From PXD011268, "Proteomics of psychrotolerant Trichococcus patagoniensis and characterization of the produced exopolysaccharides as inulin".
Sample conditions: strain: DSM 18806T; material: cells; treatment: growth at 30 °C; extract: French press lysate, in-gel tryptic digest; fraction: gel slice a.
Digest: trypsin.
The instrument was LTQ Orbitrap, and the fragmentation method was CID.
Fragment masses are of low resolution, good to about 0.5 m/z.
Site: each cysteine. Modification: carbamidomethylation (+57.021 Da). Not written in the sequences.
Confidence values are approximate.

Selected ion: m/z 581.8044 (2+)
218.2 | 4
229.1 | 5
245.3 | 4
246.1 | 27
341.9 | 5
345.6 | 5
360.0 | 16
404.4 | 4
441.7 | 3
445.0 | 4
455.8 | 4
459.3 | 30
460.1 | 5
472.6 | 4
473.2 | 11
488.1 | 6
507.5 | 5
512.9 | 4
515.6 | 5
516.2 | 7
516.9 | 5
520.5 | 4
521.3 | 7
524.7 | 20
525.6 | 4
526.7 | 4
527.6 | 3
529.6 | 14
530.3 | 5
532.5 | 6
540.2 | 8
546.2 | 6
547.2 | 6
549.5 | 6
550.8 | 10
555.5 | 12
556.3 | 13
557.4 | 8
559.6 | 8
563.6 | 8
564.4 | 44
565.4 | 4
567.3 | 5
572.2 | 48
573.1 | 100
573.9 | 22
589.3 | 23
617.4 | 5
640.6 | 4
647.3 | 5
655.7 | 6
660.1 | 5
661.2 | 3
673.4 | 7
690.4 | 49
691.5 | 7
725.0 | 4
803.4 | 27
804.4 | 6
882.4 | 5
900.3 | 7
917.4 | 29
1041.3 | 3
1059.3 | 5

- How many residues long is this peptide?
  Residue count: 10.

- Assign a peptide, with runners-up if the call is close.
  * NMNLTGQTKR | 0.99

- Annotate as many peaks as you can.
  589.3  y5
690.4  y6
345.6  y6(2+)
803.4  y7
917.4  y8
459.3  y8(2+)
524.7  y9(2+)
246.1  b2
360.0  b3
473.2  b4
556.3  b5-18
445.0  a4
573.1  parent-18(2+)
691.5  y6 isotope
804.4  y7 isotope